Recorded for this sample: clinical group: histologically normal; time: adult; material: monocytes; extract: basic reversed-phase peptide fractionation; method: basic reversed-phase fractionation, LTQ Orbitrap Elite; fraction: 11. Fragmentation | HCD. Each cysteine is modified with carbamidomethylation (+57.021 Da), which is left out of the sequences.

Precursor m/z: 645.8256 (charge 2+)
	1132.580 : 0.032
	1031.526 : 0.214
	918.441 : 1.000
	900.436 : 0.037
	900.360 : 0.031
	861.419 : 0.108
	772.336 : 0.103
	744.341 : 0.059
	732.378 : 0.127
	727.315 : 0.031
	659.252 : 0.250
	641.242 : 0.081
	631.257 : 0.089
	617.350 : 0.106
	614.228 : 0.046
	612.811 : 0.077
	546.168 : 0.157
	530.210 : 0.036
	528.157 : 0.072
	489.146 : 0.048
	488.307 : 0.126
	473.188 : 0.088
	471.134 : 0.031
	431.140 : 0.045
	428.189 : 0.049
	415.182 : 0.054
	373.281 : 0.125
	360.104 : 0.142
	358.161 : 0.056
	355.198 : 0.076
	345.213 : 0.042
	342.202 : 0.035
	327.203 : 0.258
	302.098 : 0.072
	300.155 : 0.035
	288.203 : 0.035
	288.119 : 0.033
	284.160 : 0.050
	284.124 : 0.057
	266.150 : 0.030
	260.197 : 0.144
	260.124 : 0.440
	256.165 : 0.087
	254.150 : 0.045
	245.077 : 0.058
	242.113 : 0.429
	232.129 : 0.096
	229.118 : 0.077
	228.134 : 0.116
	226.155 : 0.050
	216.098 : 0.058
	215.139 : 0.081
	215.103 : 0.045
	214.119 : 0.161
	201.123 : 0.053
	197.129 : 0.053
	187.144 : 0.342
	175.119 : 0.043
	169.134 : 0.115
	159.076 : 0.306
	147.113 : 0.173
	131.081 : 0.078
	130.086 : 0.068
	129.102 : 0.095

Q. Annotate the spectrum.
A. y1-H2O (129.102) | y1-NH3 (130.086) | a2 (131.081) | y1 (147.113) | b2 (159.076) | TI-CO internal (187.144) | TI-H2O internal (197.129) | DL-CO internal (201.123) | TI internal (215.139) | DL internal (229.118) | a3 (232.129) | b3-H2O (242.113) | ED internal (245.077) | b3 (260.124) | y2 (260.197) | IGE internal (300.155) | GED internal (302.098) | DLI internal (342.202) | b4-H2O (355.198) | EDL internal (358.161) | DED internal (360.104) | y3 (373.281) | IGED internal (415.182) | GEDE internal (431.140) | DEDL internal (473.188) | y4 (488.307) | EDED internal (489.146) | y5 (617.350) | y6 (732.378) | y7 (861.419) | b9-H2O (900.360) | y8-H2O (900.436) | y8 (918.441) | y9 (1031.526) | y10 (1132.580)

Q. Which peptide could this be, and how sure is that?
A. TGTIGEDEDLIK
Confidence: 0.99

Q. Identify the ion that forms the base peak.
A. m/z 918.441: y8, the last 8 residues (GEDEDLIK), charge 1+.

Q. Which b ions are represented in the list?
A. b2 and b3.

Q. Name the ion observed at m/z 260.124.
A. That peak, m/z 260.124, is b3: the first 3 residues (TGT), charge 1+.